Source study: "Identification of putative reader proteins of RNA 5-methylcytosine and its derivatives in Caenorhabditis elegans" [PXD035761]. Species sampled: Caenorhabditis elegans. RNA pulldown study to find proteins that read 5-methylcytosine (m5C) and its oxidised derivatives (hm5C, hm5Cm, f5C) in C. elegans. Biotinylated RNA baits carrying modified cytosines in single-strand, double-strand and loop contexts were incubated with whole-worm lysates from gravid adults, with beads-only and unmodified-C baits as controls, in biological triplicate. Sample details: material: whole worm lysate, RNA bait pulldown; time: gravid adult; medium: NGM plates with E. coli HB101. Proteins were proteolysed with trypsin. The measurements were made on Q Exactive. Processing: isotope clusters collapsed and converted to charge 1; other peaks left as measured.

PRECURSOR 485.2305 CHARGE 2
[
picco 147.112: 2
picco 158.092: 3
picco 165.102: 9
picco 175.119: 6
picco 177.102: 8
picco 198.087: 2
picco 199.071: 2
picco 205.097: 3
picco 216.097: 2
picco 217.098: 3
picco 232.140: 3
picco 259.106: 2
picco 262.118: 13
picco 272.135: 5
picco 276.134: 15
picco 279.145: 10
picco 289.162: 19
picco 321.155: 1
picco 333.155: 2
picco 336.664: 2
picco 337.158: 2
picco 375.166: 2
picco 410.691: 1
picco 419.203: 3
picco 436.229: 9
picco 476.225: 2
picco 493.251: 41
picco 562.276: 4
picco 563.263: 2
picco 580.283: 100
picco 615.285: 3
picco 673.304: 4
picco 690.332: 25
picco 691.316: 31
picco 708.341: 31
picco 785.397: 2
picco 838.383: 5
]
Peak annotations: 158.092 y1-NH3; 175.119 y1; 177.102 internal-GF-CO; 198.087 internal-QS-H2O; 205.097 internal-GF; 216.097 internal-QS; 232.140 y2; 262.118 b3; 272.135 y3-NH3; 276.134 internal-FQ; 289.162 y3; 333.155 internal-GFQ; 419.203 y4-NH3; 436.229 y4; 476.225 precursor-H2O++; 493.251 y5; 562.276 y6-H2O; 580.283 y6; 690.332 y7-H2O; 691.316 y7-NH3; 708.341 y7; 838.383 y8-NH3
Putative peptide: GGFQSGFGGR
Estimated probability: 0.99
Theoretical neutral mass: 968.4464 Da
Explained intensity: 88%
Bonds covered: 7 of 9
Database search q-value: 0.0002
Source protein: Small ribosomal subunit protein uS5 (rps-2, P51403)
Position in protein: 5-14
Organism: Caenorhabditis elegans
Order taken from the database: G1-F3